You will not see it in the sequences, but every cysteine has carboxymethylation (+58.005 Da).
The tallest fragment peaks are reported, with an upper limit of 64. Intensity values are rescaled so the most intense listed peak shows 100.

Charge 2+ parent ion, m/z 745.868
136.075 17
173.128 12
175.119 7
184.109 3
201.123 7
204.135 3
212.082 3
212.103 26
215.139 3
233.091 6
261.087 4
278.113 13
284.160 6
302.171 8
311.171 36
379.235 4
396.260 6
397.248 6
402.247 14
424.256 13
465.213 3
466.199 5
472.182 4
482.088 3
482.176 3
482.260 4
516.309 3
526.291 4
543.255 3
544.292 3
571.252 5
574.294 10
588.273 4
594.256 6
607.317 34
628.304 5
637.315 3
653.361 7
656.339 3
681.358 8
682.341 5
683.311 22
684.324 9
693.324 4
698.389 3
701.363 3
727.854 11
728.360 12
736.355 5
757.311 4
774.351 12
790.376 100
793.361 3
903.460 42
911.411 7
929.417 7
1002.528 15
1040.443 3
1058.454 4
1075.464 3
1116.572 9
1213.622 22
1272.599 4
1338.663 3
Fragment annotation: y7 at 790.376 | y8 at 903.460 | internal PNV at 311.171 | y11++ at 607.317 | internal NP at 212.103 | y11 at 1213.622 | immonium Y at 136.075 | y9 at 1002.528 | internal PNVL at 424.256 | b2 at 278.113 | y10 at 1116.572 | y5 at 594.256 | b5-NH3 at 571.252 | y4 at 466.199 | b2-NH3 at 261.087 | y6 at 693.324 | b4-NH3 at 472.182 | b5 at 588.273 | b6 at 701.363 | y2 at 204.135 | internal NP-CO at 184.109
Peptide matches:
#1 YNPNVLPVQCTGK (99%)
Calculated monoisotopic mass: 1489.7235 Da
Cleavages seen: 9 of 12
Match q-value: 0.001
Protein: Sodium/potassium-transporting ATPase subunit beta-1 (Atp1b1, P14094)
Position in protein: 205-217
Taxon: Mus musculus
Order taken from the database: Y1-N2, C10-T11, G12-K13

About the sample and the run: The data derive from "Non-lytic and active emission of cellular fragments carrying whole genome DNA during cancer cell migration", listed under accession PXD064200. This one is from Mus musculus. EV proteins from 200 ml conditioned medium; 20 µg in-gel stacking, DTT reduction, alkylation, trypsin; C18 nanoLC 3 h gradient; Orbitrap Fusion DDA, MS1 120k, HCD 15k, top speed. The digesting enzyme was trypsin. Which instrument? Orbitrap Fusion.